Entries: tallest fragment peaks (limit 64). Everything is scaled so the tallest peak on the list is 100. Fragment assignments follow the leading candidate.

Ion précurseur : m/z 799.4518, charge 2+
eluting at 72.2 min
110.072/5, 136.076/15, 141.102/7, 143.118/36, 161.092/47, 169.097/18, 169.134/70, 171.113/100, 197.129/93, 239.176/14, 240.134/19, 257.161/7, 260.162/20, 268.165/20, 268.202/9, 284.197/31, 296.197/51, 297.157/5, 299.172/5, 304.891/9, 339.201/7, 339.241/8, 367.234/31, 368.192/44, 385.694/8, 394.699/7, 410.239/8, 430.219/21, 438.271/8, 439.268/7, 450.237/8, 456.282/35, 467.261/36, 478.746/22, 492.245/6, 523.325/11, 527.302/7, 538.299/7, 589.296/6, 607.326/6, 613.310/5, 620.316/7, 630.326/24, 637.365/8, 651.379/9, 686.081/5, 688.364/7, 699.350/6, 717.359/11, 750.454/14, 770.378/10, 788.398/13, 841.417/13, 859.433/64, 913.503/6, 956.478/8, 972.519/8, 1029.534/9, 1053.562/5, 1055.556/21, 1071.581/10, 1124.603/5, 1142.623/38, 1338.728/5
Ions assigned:
* 161.092 = y2 +AA
* 260.162 = y3 +V
* 456.282 = y5 +PV
* 171.113 = b2 +GL
* 284.197 = b3 +L
* 523.325 = b6 +PAA
* 651.379 = b7 +Q
* 750.454 = b8 +V
* 913.503 = b9 +Y
* 1071.581 = b11 +SA
* 1142.623 = b12 +A
* 1338.728 = b14 +PV
* 1053.562 = b11-H2O
* 1124.603 = b12-H2O
* 143.118 = a2
* 240.134 = PAA internal
* 268.165 = APV internal
* 296.197 = PVV internal
* 299.172 = AQV internal
* 339.201 = AAPV internal
* 367.234 = APVV internal
* 368.192 = PAAQ internal
* 467.261 = PAAQV internal
* 630.326 = PAAQVY internal
* 136.076 = Y immonium
Assignment: GLLPAAQVYSAAPVVAA [secure, 99%]
Theoretical neutral mass: 1596.8875 Da; Precursor error: +0.9 ppm; Intensity explained: 53%; Backbone bonds with an ion: 10 of 16; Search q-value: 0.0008; Measured neutral mass: 1596.889 Da; Residues the ladder does not order: G1-L2, P4-A6, S10-A11, P13-V14

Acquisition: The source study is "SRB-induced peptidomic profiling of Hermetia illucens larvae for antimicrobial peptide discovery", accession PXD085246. The sample originates from Hermetia illucens. Recorded for this sample: material: whole larvae; time: fifth-instar larvae, 24 h after challenge; treatment: untreated control; extract: 8 M urea lysate, ultrafiltration filtrate (peptides). Proteolytic digestion was not part of the sample preparation. Acquisition: HCD on Q Exactive HF-X.